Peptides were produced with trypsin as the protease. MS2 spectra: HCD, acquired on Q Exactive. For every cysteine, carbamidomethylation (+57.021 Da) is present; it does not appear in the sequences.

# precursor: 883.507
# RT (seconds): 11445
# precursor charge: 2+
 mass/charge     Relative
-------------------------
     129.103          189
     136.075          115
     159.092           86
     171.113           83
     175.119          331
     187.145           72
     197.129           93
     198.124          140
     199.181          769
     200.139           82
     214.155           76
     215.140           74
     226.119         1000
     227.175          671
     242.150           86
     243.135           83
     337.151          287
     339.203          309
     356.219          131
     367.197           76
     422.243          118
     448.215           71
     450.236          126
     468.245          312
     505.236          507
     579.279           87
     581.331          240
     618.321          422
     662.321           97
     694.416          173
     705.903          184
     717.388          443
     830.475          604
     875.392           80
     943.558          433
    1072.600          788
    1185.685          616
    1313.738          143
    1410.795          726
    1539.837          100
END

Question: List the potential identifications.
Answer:
* LLEPQIEILVLGTGDR - secure

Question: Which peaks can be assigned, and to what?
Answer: y1+ = 175.119, y4+ = 448.215, y5+ = 505.236, y6+ = 618.321, y7+ = 717.388, y8+ = 830.475, y9+ = 943.558, y10+ = 1072.600, y11+ = 1185.685, y12+ = 1313.738, y13+ = 1410.795, y13++ = 705.903, y14+ = 1539.837, b2+ = 227.175, b3+ = 356.219, b5+ = 581.331, b6+ = 694.416, a2+ = 199.181, internal LG = 171.113, internal PQ-CO = 198.124, internal QI-CO = 214.155, internal LE-CO = 215.140, internal PQ = 226.119, internal QI = 242.150, internal LE = 243.135, internal PQI = 339.203, internal LEPQ = 468.245

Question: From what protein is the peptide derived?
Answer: NADH dehydrogenase [ubiquinone] 1 alpha subcomplex assembly factor 3 (NDUFAF3, H0ZFC8), residues 109 to 124.

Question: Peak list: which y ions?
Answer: y1, y4, y5, y6, y7, y8, y9, y10, y11, y12, y13 and y14.

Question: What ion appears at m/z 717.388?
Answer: At m/z 717.388: y7+, corresponding to the last 7 residues (VLGTGDR), charge 1+.